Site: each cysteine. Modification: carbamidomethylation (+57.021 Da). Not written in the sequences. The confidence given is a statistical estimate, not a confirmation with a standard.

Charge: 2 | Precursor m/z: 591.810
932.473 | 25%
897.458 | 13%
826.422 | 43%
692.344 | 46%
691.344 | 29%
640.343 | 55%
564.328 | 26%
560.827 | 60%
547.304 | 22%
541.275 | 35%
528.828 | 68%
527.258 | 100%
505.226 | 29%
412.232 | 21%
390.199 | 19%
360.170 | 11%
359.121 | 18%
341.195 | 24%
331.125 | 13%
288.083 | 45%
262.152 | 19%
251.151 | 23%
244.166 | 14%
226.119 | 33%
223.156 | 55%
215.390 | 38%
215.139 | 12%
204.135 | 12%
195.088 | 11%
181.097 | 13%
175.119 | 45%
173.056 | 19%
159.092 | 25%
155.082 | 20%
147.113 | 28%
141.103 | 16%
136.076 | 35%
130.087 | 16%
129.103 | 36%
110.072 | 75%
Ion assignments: 147.113 = y1 +K, 390.199 = y4 +GGE, 505.226 = y5 +N(+0.98), 932.473 = y9, 251.151 = b2 +HI, 129.103 = y1-H2O, 130.087 = y1-NH3, 547.304 = b5-H2O, 223.156 = a2, 359.121 = int. N(+0.98)GGE, 110.072 = immonium H
Proposed sequence: HINVTIN(+0.98)GGEK (75%)

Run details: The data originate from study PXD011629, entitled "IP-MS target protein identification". Recorded for this sample: material: SDS-PAGE gel band of immunoprecipitate; treatment: immunoprecipitation with monoclonal antibody; extract: antibody pull-down, in-gel digest. Cleavage enzyme: trypsin. Ion dissociation was performed by HCD.